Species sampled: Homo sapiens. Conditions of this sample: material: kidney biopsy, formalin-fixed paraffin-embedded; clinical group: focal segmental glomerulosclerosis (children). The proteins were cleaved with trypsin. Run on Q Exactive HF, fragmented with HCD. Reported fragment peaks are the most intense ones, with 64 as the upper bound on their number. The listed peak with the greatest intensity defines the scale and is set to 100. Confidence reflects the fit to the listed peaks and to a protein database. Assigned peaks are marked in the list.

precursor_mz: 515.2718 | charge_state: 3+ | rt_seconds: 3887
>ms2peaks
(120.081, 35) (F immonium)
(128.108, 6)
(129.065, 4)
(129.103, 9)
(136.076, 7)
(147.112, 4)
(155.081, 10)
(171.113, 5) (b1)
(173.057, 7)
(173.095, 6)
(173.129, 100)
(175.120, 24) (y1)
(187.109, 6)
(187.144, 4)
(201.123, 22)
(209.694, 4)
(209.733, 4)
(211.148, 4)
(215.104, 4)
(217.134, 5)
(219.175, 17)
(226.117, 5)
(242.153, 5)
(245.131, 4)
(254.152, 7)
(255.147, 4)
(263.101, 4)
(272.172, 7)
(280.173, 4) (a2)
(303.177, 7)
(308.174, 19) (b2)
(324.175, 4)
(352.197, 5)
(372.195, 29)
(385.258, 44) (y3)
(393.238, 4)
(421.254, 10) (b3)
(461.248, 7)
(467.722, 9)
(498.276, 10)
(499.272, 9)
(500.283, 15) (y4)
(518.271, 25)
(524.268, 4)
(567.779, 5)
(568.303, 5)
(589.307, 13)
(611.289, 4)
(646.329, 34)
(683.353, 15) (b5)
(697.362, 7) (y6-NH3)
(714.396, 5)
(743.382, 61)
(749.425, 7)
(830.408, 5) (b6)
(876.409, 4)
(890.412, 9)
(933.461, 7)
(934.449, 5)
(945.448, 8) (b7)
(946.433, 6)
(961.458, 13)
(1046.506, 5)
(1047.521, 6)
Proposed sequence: (+57.02)-LHIFDFDVDPLR
ID confidence: possible
Runners-up: LH(+57.02)IFDFDVDPLR - unlikely
Localization is not certain.